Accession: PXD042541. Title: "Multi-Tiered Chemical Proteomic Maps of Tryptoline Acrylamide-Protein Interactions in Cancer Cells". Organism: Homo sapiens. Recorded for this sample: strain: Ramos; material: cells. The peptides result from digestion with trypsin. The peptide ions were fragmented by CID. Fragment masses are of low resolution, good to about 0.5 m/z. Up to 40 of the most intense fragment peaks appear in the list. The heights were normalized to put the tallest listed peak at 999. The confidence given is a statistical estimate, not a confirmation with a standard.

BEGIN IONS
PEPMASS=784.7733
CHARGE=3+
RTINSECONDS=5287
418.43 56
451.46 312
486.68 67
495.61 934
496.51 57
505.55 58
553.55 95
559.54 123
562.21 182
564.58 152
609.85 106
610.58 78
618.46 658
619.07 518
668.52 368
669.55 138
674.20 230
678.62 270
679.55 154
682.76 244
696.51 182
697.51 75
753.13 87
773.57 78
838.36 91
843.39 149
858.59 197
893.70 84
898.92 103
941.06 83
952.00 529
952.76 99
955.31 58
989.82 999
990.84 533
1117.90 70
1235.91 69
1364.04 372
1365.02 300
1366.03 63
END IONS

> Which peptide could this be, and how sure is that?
{"(tmtpro)-LSYPQDNLQPDVNLK(tmtpro)": "secure, 99%"}

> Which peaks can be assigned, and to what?
ion	m/z
b1	418.43
y1	451.46
y6++	495.61
b2	505.55
y7++	559.54
b7++	562.21
y2	564.58
b8++	618.46
b3	668.52
b3 13C	669.55
y3	678.62
y3 13C	679.55
b9++	682.76
b12++	838.36
y12++	843.39
b5	893.70
b14++	952.00
y6	989.82
y6 13C	990.84
y7	1117.90
b8	1235.91

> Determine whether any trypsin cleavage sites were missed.
The peptide contains none.

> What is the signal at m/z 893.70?
Identity of m/z 893.70: b5 - the first 5 residues (LSYPQ), charge 1+.